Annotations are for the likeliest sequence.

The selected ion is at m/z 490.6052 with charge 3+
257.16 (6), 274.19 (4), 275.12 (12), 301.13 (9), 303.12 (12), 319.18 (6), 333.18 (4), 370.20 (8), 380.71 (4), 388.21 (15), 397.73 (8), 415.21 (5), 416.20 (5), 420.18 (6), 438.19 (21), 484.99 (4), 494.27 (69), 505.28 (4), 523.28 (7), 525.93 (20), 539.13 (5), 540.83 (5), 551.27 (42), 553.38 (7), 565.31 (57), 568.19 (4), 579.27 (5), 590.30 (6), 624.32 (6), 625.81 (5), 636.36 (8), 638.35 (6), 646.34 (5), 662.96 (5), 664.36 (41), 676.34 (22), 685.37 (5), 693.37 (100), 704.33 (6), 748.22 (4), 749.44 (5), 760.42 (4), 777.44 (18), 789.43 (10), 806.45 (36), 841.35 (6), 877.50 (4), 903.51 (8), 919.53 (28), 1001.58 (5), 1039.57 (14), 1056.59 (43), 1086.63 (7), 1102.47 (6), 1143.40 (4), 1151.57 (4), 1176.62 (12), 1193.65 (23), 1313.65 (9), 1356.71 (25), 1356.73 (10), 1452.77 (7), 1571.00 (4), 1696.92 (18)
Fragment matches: 257.16: y2-NH3+; 274.19: y2+; 275.12: internal HH; 301.13: internal YH; 388.21: internal HHL; 438.19: internal YHH; 494.27: y4+; 523.28: a4+; 551.27: b4+; 565.31: y5+; 590.30: b10-NH3++; 636.36: a5+; 664.36: b5+; 676.34: y6-NH3+; 693.37: y6+; 749.44: a6+; 777.44: b6+; 789.43: y7-NH3+; 806.45: y7+; 919.53: y8+; 1039.57: y9-NH3+; 1056.59: y9+; 1176.62: y10-NH3+; 1193.65: y10+; 1356.71: y11+
Peptide: IYHHLLQAGYVR (prob. 0.99)
PTMs: none | Molecular formula: C69H104N20O16 | Theoretical neutral mass: 1468.7939 Da | Intensity explained: 72% | Species: Mus musculus | Precursor neutral mass: 1468.794 Da | Termini: one end was not made by the enzyme

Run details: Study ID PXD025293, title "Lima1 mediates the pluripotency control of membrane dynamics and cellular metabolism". Species: Mus musculus. Cleaved with trypsin. Mass spectrometer: timsTOF Pro. Note that fragments of known charge are reported as if singly charged.